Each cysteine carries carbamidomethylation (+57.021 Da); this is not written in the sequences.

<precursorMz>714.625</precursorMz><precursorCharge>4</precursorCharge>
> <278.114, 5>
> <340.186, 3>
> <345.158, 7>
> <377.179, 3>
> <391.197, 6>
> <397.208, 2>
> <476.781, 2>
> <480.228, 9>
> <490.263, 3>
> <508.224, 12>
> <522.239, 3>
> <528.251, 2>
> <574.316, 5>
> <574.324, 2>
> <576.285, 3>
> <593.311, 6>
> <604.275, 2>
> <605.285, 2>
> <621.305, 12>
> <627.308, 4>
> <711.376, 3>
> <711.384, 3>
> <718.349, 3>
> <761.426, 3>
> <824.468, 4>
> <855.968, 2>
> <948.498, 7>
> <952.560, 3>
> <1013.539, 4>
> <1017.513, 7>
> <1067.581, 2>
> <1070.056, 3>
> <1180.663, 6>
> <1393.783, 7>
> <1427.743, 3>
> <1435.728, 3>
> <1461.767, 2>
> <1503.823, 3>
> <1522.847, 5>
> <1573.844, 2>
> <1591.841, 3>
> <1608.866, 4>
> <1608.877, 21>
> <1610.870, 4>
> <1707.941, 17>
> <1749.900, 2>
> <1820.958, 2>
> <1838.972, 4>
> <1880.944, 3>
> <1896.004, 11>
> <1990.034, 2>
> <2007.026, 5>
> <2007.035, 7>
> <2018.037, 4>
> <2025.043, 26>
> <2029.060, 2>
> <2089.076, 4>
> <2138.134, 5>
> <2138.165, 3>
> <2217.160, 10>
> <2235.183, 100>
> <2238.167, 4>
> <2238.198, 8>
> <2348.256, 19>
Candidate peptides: {"MVNYIPIEGMVSQNVLN(+0.98)KIHNIQ(+0.98)AK": "tentative, 55%", "MVNYIPIEGMVSQNVLN(+0.98)KIHN(+0.98)IQAK": "tentative, 45%"}
Positional isomers that this scan does not fully resolve.
Protein match: Uncharacterized protein (D1631_02835, A0A3M7TBQ4) | Position in protein: 167-191 | Neutral mass: 2854.471 Da
Peak identities, assuming the first: {"int NY": 278.114, "int PIE": 340.186, "b3": 345.158, "int VNY": 377.179, "int NYI": 391.197, "int PIEG": 397.208, "y8++": 476.781, "a4": 480.228, "int VNYI": 490.263, "b4": 508.224, "int PIEGM": 528.251, "y5": 574.316, "a5": 593.311, "b5-NH3": 604.275, "b5": 621.305, "y6": 711.376, "b6": 718.349, "y13++": 761.426, "y7": 824.468, "y17++": 948.498, "y8": 952.560, "b9": 1017.513, "y9": 1067.581, "y10": 1180.663, "y12": 1393.783, "y14-NH3": 1591.841, "y14": 1608.866, "y15": 1707.941, "y16-H2O": 1820.958, "y16": 1838.972, "y17": 1896.004, "y18-H2O": 2007.035, "y18": 2025.043, "y19": 2138.134, "y20-H2O": 2217.160, "y20": 2235.183, "y21": 2348.256}

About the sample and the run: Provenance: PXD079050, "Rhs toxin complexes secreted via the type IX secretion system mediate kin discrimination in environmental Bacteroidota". This sample is of Chryseobacterium nematophagum origin. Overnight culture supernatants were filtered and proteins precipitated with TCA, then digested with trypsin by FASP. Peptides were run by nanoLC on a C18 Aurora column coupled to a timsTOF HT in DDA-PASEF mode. The sample: material: culture supernatant (secreted proteins); genotype: wild type; time: overnight culture; extract: TCA precipitation. Protease: trypsin. Instrument | timsTOF HT.